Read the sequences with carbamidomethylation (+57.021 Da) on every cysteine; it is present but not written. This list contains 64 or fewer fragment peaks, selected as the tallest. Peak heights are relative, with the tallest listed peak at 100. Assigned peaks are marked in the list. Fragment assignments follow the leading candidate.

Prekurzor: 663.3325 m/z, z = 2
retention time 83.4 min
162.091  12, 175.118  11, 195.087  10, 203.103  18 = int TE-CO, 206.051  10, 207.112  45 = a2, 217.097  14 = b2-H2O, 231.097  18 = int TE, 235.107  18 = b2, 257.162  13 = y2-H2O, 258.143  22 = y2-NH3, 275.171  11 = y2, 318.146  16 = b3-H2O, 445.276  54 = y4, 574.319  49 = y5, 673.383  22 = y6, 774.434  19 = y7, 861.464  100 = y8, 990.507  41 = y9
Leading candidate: FSTESTVEGLQK
Reliability: 0.99
Molecular formula: C57H92N14O22
Share of listed intensity explained: 91%
Organism: Pseudomonas aeruginosa
Neutral mass: 1324.650 Da

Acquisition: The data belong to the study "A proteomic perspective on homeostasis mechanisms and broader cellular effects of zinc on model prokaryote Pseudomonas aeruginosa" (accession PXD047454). The sample originates from Pseudomonas aeruginosa PAO1. Conditions of this sample: material: cells; medium: M9 minimal medium; time: 16 h (mid-log phase). Protease: trypsin. Analysis was carried out on Q Exactive.